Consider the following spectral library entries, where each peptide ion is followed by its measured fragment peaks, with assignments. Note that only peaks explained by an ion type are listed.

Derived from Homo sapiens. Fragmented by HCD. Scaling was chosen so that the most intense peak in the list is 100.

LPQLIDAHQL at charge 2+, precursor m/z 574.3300
1. mass_to_charge 110.072 h 18 assignment imm. H
2. mass_to_charge 183.150 h 28 assignment a2
3. mass_to_charge 198.124 h 8 assignment int(PQ-28)
4. mass_to_charge 209.104 h 9 assignment int(AH)
5. mass_to_charge 211.145 h 22 assignment b2
6. mass_to_charge 226.119 h 55 assignment int(PQ)
7. mass_to_charge 242.150 h 30 assignment y2-18
8. mass_to_charge 243.133 h 18 assignment y2-17
9. mass_to_charge 260.162 h 12 assignment y2
10. mass_to_charge 266.125 h 8 assignment int(HQ)
11. mass_to_charge 324.131 h 7 assignment int(DAH)
12. mass_to_charge 337.162 h 12 assignment int(AHQ)
13. mass_to_charge 339.204 h 41 assignment b3
14. mass_to_charge 396.721 h 11 assignment y7-17^2
15. mass_to_charge 397.221 h 21 assignment y3
16. mass_to_charge 437.215 h 7 assignment int(IDAH)
17. mass_to_charge 444.750 h 7 assignment b8^2
18. mass_to_charge 460.254 h 12 assignment y8-18^2
19. mass_to_charge 468.258 h 26 assignment y4
20. mass_to_charge 508.781 h 11 assignment b9^2
21. mass_to_charge 509.276 h 26 assignment y9-17^2
22. mass_to_charge 517.787 h 100 assignment y9^2
23. mass_to_charge 565.271 h 10 assignment y5-18
24. mass_to_charge 583.285 h 34 assignment y5
25. mass_to_charge 678.358 h 19 assignment y6-18
26. mass_to_charge 696.370 h 33 assignment y6
27. mass_to_charge 792.426 h 9 assignment y7-17
28. mass_to_charge 809.455 h 44 assignment y7
29. mass_to_charge 919.501 h 8 assignment y8-18
30. mass_to_charge 920.484 h 25 assignment y8-17
31. mass_to_charge 937.516 h 14 assignment y8
32. mass_to_charge 1034.559 h 7 assignment y9
ID confidence: high

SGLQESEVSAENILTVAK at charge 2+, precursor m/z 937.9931
1. mass_to_charge 129.103 h 10 assignment y1-18
2. mass_to_charge 130.087 h 10 assignment y1-17
3. mass_to_charge 147.113 h 15 assignment y1
4. mass_to_charge 200.140 h 4 assignment y2-18
5. mass_to_charge 201.125 h 2 assignment y2-17
6. mass_to_charge 218.151 h 43 assignment y2
7. mass_to_charge 230.115 h 2 assignment int(QE-28)
8. mass_to_charge 240.100 h 4 assignment int(QE-18)
9. mass_to_charge 242.151 h 14 assignment int(LQ)
10. mass_to_charge 258.110 h 14 assignment int(QE)
11. mass_to_charge 258.145 h 21 assignment b3
12. mass_to_charge 317.219 h 22 assignment y3
13. mass_to_charge 327.131 h 3 assignment int(QES-18)
14. mass_to_charge 345.142 h 4 assignment int(QES)
15. mass_to_charge 368.194 h 3 assignment b4-18
16. mass_to_charge 369.181 h 3 assignment b4-17
17. mass_to_charge 386.207 h 19 assignment b4
18. mass_to_charge 418.268 h 51 assignment y4
19. mass_to_charge 428.215 h 3 assignment int(GLQE)
20. mass_to_charge 497.241 h 11 assignment b5-18
21. mass_to_charge 515.248 h 26 assignment b5
22. mass_to_charge 531.352 h 27 assignment y5
23. mass_to_charge 602.284 h 4 assignment b6
24. mass_to_charge 644.439 h 5 assignment y6
25. mass_to_charge 713.311 h 17 assignment b7-18
26. mass_to_charge 731.322 h 17 assignment b7
27. mass_to_charge 758.482 h 15 assignment y7
28. mass_to_charge 812.386 h 16 assignment b8-18
29. mass_to_charge 830.395 h 27 assignment b8
30. mass_to_charge 887.528 h 28 assignment y8
31. mass_to_charge 917.434 h 5 assignment b9
32. mass_to_charge 958.565 h 36 assignment y9
33. mass_to_charge 1045.593 h 100 assignment y10
34. mass_to_charge 1144.654 h 36 assignment y11
35. mass_to_charge 1273.707 h 11 assignment y12
36. mass_to_charge 1360.741 h 23 assignment y13
37. mass_to_charge 1489.767 h 10 assignment y14
ID confidence: high